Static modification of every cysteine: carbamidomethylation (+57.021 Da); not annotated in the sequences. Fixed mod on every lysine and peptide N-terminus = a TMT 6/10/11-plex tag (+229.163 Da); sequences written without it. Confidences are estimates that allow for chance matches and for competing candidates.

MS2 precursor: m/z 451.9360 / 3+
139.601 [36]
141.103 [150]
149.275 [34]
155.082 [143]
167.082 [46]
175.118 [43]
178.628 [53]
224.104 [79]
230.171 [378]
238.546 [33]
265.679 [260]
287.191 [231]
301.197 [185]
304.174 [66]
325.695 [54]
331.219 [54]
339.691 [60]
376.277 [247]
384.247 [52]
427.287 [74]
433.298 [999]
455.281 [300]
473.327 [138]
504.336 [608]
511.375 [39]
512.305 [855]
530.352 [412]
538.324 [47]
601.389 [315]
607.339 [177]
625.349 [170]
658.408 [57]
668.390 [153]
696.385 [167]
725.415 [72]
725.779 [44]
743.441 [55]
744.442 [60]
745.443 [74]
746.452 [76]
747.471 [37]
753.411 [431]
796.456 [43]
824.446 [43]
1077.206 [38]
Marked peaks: y1 = 376.277; y2 = 433.298; y3 = 530.352; y3 2+ = 265.679; y4 = 601.389; y4 2+ = 301.197; y5 = 658.408; b1 = 287.191; b2 = 384.247; b4 = 538.324; b5 = 625.349; b6 = 696.385; b7 = 753.411; b8 = 824.446; b5-H2O = 607.339; a6 = 668.390; a7 = 725.415; a8 = 796.456; int PG = 155.082; cleaved tag = 230.171
Putative peptide: GPPGSAGAPGK - good, 85%; GPAGPSGPAGK - speculative, 15%
Another sequence also explains some of the peaks.
Modified residues: only the fixed ones; Molecular formula: C54[13C]8H102N14[15N]2O17; Mass error: +3.2 ppm; Intensity explained: 60%; Backbone bonds with an ion: 9 of 10; Protein match: Collagen alpha-1(I) chain (COL1A1, P02452); Location: 1142-1152; Organism: Homo sapiens; Observed mass: 1352.786 Da

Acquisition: Source organism: Homo sapiens. Sample conditions: run type: fraction series; material: synovial tissue; mixed groups: rheumatoid arthritis pools and osteoarthritis pools; extract: high pH reversed-phase peptide fraction. For digestion, trypsin was used. The peptide ions were fragmented by HCD; the mass spectrometer was Q Exactive.